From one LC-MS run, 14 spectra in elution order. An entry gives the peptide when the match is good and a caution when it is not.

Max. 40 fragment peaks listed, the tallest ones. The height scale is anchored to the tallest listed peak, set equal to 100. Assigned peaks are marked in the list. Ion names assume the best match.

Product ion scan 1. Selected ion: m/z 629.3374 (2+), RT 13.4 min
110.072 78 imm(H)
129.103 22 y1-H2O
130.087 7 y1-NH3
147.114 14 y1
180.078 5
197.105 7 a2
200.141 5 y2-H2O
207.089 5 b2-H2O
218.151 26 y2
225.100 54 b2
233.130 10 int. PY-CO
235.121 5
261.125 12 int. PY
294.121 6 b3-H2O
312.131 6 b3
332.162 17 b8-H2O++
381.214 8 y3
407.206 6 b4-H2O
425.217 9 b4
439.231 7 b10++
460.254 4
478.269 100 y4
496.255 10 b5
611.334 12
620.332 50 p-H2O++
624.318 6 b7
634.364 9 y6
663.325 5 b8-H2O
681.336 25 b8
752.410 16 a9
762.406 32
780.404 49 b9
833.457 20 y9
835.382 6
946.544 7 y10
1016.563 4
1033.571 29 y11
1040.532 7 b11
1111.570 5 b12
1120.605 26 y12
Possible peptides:
* HSSLAGAGVPYAK (very strong, 99%)

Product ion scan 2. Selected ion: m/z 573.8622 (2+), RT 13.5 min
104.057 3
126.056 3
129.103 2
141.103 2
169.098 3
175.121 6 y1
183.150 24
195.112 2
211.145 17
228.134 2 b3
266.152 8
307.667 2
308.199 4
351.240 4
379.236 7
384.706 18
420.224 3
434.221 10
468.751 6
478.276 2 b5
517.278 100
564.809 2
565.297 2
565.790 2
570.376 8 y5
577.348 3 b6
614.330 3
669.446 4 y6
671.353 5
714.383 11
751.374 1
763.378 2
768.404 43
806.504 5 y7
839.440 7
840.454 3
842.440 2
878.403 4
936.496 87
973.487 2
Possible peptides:
* AGVLHVPLGKR (strong, 90%)
Further peaks fit a co-eluting peptide: LPPAPGPAEAAR (2+, m/z 573.82): 211.145: b2 | 308.199: b3 | 379.236: b4 | 517.278: y5 | 614.330: y6 | 671.353: y7 | 768.404: y8 | 839.440: y9 | 936.496: y10

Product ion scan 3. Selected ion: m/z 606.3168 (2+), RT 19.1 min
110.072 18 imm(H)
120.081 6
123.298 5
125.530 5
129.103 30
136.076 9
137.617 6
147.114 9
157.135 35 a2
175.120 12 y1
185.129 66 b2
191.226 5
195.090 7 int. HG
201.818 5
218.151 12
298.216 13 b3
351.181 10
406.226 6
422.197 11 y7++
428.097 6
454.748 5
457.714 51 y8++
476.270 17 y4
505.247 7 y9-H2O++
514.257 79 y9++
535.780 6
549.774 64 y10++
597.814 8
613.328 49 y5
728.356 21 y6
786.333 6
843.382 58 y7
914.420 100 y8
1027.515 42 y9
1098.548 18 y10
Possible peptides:
* IAIADDHGLMR (very strong, 99%)

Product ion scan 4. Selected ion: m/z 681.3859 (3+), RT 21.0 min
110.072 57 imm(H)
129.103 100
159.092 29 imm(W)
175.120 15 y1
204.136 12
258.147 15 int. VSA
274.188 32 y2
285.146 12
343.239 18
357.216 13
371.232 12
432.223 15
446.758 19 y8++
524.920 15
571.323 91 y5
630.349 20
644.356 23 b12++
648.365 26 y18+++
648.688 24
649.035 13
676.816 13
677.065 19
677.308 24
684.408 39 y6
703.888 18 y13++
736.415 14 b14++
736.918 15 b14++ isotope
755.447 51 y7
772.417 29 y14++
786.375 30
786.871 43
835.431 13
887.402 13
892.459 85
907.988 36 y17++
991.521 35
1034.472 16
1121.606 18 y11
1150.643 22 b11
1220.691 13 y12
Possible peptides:
* VKGTIHWVSAAHALPAEVR (very strong, 99%)

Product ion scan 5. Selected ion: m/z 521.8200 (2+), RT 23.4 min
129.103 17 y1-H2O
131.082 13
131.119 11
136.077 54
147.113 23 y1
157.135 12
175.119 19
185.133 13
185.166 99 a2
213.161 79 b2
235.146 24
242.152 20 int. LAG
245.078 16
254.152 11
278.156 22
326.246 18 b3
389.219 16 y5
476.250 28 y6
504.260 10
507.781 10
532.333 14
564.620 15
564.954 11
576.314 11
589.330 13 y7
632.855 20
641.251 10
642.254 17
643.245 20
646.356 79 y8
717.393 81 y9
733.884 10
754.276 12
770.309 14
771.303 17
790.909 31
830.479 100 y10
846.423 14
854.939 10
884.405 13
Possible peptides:
* LVLAGLSGGAGK (very strong, 99%)

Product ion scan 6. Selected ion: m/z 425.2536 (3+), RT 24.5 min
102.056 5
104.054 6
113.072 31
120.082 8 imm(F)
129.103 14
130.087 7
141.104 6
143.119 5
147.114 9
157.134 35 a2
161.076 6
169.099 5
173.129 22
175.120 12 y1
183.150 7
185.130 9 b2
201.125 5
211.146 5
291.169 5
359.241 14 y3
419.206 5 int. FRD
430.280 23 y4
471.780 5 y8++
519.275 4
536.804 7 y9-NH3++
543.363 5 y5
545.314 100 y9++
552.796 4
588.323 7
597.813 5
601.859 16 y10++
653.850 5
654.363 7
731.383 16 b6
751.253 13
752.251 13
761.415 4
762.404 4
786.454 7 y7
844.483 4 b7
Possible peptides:
* ALFRDQLALAR (very strong, 99%)

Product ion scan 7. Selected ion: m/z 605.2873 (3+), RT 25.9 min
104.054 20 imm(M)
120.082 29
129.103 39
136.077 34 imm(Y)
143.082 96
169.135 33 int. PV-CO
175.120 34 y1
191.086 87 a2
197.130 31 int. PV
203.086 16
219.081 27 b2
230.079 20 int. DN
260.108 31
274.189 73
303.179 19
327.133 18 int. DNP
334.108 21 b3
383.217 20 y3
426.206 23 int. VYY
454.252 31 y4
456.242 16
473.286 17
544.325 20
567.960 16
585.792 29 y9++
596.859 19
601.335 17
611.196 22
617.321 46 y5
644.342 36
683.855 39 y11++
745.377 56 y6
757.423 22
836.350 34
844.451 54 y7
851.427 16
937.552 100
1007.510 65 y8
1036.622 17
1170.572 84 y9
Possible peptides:
* SMDNPVYYVQYAHAR (very strong, 99%)

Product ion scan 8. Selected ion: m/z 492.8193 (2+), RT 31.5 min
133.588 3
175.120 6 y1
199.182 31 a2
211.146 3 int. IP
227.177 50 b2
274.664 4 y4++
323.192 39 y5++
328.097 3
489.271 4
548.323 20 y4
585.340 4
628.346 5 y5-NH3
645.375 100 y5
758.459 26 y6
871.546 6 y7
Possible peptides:
* ILIPPYLR (very strong, 99%)

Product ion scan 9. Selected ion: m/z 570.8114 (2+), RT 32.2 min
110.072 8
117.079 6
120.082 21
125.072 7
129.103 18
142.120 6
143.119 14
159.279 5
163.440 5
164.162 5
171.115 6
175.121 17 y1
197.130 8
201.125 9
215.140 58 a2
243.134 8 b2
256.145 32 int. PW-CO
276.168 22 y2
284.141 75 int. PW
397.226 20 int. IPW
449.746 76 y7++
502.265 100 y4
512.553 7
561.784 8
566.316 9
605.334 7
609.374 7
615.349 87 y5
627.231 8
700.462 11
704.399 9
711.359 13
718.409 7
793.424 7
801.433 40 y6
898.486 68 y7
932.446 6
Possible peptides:
* EIPWLPETR (very strong, 99%)

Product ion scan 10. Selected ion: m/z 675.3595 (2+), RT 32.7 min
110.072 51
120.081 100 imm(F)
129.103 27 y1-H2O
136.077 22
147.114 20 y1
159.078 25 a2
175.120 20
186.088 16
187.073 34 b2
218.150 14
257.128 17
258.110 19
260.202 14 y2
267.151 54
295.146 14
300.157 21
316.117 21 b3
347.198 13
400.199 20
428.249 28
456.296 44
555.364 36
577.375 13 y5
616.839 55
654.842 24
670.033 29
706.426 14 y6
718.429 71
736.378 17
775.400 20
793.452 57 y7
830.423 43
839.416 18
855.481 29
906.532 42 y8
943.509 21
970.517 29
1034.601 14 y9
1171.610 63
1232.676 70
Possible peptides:
* DAEQLSEAFVLK (strong, 90%)

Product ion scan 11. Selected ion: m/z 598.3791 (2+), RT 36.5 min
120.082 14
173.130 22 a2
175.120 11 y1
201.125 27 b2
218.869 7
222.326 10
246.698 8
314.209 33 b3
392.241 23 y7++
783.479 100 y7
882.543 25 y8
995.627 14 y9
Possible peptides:
* SLIVPLVEGLR (strong, 90%)

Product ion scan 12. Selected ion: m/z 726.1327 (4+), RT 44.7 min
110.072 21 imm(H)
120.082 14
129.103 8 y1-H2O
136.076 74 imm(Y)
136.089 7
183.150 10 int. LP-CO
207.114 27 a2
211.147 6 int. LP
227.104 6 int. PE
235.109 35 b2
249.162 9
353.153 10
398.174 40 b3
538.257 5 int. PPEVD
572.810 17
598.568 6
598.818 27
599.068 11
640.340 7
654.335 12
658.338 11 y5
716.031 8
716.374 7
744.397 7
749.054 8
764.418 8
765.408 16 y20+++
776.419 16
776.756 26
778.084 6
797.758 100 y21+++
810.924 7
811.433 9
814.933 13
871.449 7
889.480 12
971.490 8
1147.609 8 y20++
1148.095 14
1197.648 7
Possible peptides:
* AYYLPPEVDLIATAHYLEALHM(ox)QVK (strong, 90%)

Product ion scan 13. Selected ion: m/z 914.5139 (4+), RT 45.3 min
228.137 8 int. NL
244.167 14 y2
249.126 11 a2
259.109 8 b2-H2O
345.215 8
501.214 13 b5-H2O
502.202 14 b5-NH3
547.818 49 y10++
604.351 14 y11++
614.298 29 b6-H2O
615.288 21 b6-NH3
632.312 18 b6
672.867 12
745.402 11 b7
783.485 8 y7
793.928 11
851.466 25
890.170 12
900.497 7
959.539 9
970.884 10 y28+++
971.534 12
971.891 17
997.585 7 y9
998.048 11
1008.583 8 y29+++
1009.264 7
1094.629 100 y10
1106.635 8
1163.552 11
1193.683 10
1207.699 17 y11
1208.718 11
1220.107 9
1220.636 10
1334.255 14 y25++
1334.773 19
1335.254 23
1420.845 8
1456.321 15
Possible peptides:
* EFGANLIATAPSVVYKVETLSGTVIPVDNPSKLPK (weak, 60%)
* something unlisted (weak, 40%)

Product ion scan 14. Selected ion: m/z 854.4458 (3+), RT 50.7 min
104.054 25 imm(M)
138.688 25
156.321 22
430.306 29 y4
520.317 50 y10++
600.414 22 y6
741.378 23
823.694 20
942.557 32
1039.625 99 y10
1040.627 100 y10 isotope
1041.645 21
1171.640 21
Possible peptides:
* MSGTIDMVITDLNMPNLDGIGLIK (weak, 60%)
* something unlisted (weak, 40%)

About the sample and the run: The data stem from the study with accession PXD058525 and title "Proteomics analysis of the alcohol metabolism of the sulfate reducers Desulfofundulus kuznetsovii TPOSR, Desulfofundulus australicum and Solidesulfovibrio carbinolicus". Recorded for this sample: material: cells; genotype: wild type; treatment: electron donor: ethanol; dose: 20 mM; medium: sulfate basal medium with cobalt and vitamin B12; time: mid-exponential phase. Enzymatic digestion was performed using trypsin. MS/MS on Orbitrap Exploris 480, fragmentation by HCD.